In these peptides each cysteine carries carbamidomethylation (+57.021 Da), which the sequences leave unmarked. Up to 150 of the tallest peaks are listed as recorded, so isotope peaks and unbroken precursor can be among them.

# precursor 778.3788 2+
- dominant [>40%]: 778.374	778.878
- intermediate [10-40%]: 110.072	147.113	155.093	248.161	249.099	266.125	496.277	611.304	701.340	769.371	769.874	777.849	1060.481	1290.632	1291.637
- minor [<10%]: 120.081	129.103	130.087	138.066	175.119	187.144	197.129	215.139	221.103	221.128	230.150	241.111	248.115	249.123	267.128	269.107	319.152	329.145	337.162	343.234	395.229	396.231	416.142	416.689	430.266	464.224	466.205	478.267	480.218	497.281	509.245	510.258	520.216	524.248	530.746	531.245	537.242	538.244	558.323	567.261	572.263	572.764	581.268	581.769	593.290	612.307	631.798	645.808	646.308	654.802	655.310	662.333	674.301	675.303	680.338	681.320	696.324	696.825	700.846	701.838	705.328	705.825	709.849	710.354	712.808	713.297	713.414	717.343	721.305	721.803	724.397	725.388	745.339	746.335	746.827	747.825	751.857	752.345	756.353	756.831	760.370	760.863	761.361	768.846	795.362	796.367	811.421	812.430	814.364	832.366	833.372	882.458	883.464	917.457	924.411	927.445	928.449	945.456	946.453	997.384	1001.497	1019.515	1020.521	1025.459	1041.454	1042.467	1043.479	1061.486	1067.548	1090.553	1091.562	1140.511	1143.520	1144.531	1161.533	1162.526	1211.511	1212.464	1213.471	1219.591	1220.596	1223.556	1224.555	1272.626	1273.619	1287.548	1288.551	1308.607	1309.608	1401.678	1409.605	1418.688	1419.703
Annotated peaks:
- imm H, 110.072
- imm F, 120.081
- y1-H2O, 129.103
- y1-NH3, 130.087
- y1, 147.113
- int TF-CO, 221.128
- y2-H2O, 230.150
- b2-H2O, 248.115
- y2, 248.161
- b2-NH3, 249.099
- int TF, 249.123
- b2, 266.125
- b2 isotope, 267.128
- b3-H2O, 319.152
- int QAE, 329.145
- b3, 337.162
- y3, 395.229
- y3 isotope, 396.231
- b8^2, 416.689
- b9-H2O^2, 464.224
- b4, 466.205
- y4-H2O, 478.267
- y4, 496.277
- y4 isotope, 497.281
- a5, 509.245
- y9^2, 510.258
- b5-NH3, 520.216
- b10^2, 530.746
- b10^2 isotope, 531.245
- b5, 537.242
- b5 isotope, 538.244
- b11-H2O^2, 572.263
- b11-H2O^2 isotope, 572.764
- b11^2, 581.268
- b11^2 isotope, 581.769
- y5-H2O, 593.290
- y5, 611.304
- y5 isotope, 612.307
- a6, 646.308
- b12^2, 654.802
- b12^2 isotope, 655.310
- b6, 674.301
- b6 isotope, 675.303
- b13-H2O^2, 696.324
- b13-H2O^2 isotope, 696.825
- y13-H2O^2, 700.846
- y13-NH3^2, 701.340
- y13-NH3^2 isotope, 701.838
- b13^2, 705.328
- b13^2 isotope, 705.825
- y13^2, 709.849
- y13^2 isotope, 710.354
- a7, 717.343
- b7, 745.339
- b7 isotope, 746.335
- parent-H2O^2, 769.371
- parent-H2O^2 isotope, 769.874
- parent^2, 778.374
- parent^2 isotope, 778.878
- y7, 811.421
- y7 isotope, 812.430
- b8-H2O, 814.364
- b8, 832.366
- b8 isotope, 833.372
- y8, 882.458
- y8 isotope, 883.464
- a9, 917.457
- b9-H2O, 927.445
- b9-H2O isotope, 928.449
- b9, 945.456
- b9 isotope, 946.453
- y9-H2O, 1001.497
- y9, 1019.515
- y9 isotope, 1020.521
- b10, 1060.481
- b10 isotope, 1061.486
- y10, 1090.553
- y10 isotope, 1091.562
- b11-H2O, 1143.520
- b11-H2O isotope, 1144.531
- b11, 1161.533
- b11 isotope, 1162.526
- y11, 1219.591
- y11 isotope, 1220.596
- y12-H2O, 1272.626
- y12-H2O isotope, 1273.619
- y12, 1290.632
- y12 isotope, 1291.637
- b12, 1308.607
- b12 isotope, 1309.608
- y13-NH3, 1401.678
- y13, 1418.688
- y13 isotope, 1419.703
Top hit: HQAEAHASIDTFTK
P(correct): 0.99
Mods: none
Elemental formula: C67H102N20O23
Monoisotopic mass: 1554.7427 Da
Error: +0.2 ppm
Matched intensity: 81%
Bonds covered: 13 of 13
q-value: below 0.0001
Protein match: Transcription termination/antitermination protein NusA (nusA, A0A6L9JKR9)
Species: Photorhabdus laumondii

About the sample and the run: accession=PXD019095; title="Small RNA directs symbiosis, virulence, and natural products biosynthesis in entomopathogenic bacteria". The sample was obtained from Photorhabdus laumondii. The study examines how the Hfq-dependent small RNA ArcZ controls specialized metabolite production in entomopathogenic bacteria by base-pairing with the mRNA of the repressor HexA. Label-free proteomics of bacterial cell pellets was used alongside transcriptomics to describe the regulon. Proteins were digested with trypsin. MS used: Q Exactive.